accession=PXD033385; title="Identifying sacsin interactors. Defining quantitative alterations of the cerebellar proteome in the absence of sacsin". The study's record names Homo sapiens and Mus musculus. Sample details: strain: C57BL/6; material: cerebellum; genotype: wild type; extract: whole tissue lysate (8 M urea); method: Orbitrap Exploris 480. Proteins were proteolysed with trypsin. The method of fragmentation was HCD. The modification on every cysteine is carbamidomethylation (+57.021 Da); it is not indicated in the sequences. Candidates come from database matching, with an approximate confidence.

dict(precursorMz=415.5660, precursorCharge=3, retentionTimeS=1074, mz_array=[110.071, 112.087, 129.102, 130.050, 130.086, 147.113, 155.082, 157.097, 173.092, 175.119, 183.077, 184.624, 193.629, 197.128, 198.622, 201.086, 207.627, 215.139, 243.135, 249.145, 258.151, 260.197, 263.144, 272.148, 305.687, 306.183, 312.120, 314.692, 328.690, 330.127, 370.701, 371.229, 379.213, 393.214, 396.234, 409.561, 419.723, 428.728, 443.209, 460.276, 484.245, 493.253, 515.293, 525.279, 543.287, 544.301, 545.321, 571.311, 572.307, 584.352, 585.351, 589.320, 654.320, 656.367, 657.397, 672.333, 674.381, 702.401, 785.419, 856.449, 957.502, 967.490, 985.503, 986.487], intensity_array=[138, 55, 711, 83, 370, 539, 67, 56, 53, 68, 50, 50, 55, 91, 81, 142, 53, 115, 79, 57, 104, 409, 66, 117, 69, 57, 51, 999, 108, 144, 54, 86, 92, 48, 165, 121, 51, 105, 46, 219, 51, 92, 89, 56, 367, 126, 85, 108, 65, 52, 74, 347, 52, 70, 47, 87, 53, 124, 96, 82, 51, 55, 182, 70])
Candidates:
1. RKEEIEAEIK, probability 85%
Modifications: none
Elemental formula: C53H93N15O19
Theoretical neutral mass: 1243.6772 Da
Mass error: -0.8 ppm
Intensity explained: 67%
Bonds covered: 7 of 9
Matched peaks: 147.113 = y1; 260.197 = y2; 460.276 = y4; 589.320 = y5; 702.401 = y6; 207.627 = b3++; 543.287 = b4; 272.148 = b4++; 656.367 = b5; 328.690 = b5++; 785.419 = b6; 393.214 = b6++; 856.449 = b7; 428.728 = b7++; 985.503 = b8; 493.253 = b8++; 129.102 = y1-H2O; 130.086 = y1-NH3; 371.229 = y3-H2O; 571.311 = y5-H2O; 396.234 = b3-H2O; 198.622 = b3-H2O++; 525.279 = b4-H2O; 263.144 = b4-H2O++; 419.723 = b7-H2O++; 967.490 = b8-H2O; 484.245 = b8-H2O++; 515.293 = a4; 957.502 = a8; 409.561 = precursor-H2O+++; 173.092 = EA-CO internal; 183.077 = EA-H2O internal; 201.086 = EA internal; 215.139 = EI-CO internal; 243.135 = EI internal; 312.120 = EAE-H2O internal; 330.127 = EAE internal; 112.087 = Imm-R-NH3